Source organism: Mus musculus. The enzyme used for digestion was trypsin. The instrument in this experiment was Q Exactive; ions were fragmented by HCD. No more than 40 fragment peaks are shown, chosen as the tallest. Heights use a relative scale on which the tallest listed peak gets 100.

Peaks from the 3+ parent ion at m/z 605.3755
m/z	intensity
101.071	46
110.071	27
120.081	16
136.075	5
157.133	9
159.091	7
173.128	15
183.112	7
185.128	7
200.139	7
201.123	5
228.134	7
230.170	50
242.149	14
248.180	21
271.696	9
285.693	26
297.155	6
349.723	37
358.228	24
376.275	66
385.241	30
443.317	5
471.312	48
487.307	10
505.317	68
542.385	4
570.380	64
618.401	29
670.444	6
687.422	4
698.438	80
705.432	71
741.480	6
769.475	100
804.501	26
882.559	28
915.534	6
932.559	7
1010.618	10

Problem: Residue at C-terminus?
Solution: K = lysine.

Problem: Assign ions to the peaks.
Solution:
ion	m/z
y(1) +K[+229.1629]	376.275
y(2) +E	505.317
y(3) +L	618.401
y(4) +S	705.432
y(5) +V	804.501
y(6) +Q	932.559
b(1) +[+229.1629]-Q	358.228
b(2) +L	471.312
b(3) +V	570.380
b(4) +Q	698.438
b(5) +A	769.475
b(6) +L	882.559
b(7) +Q	1010.618
y(2)-H2O	487.307
y(4)-H2O	687.422
y(6)-NH3	915.534
a(2)	443.317
a(3)	542.385
a(4)	670.444
a(5)	741.480
internal-AL-CO	157.133
internal-SL-CO	173.128
internal-SL-H2O	183.112
internal-AL	185.128
internal-VQ-CO	200.139
internal-SL	201.123
internal-VQ	228.134
internal-LQ	242.149
imm. Q	101.071
cleaved tag	230.170

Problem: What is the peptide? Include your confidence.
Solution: {"[+229.1629]-QLVQALQVSLEK[+229.1629]": "confident, 99%"}